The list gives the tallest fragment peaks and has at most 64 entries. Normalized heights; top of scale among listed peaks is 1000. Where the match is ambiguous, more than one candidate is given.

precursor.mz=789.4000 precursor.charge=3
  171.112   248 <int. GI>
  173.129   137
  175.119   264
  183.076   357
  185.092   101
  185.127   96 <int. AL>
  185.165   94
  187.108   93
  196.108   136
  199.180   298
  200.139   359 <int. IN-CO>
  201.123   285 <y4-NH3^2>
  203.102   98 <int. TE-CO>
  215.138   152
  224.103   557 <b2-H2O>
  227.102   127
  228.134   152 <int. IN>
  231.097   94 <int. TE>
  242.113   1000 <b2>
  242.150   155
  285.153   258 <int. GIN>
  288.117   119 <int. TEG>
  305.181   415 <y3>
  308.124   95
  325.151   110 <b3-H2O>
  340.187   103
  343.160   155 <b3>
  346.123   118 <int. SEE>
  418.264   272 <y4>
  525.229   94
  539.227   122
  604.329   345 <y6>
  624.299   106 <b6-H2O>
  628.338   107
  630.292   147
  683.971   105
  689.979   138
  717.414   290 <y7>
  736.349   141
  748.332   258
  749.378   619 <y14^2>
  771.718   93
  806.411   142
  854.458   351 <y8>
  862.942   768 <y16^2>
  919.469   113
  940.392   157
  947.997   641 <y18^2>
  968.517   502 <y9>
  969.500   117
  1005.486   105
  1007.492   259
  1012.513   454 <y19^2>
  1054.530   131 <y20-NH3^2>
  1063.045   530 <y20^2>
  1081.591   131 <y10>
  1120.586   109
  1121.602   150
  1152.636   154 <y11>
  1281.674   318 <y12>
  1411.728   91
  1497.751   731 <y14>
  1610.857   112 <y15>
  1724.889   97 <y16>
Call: (ac)-AQTEGINISEEALNHLGEIGTK
Probability: 99%
Monoisotopic mass: 2365.1761 Da
Error: +0.9 ppm
Intensity explained: 70%
Source protein: RuvB-like 1 (RUVBL1, Q9Y265)
Position in protein: 379-400
Measured neutral mass: 2365.178 Da

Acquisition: Species sampled: Homo sapiens. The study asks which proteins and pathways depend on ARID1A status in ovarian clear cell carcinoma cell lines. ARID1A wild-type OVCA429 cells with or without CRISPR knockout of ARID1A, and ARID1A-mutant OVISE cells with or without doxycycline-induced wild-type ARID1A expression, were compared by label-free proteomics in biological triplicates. The sample: material: cultured cells; medium: RPMI 1640 with 10% fetal calf serum. Peptides were generated by digestion with trypsin. Fragmentation by HCD.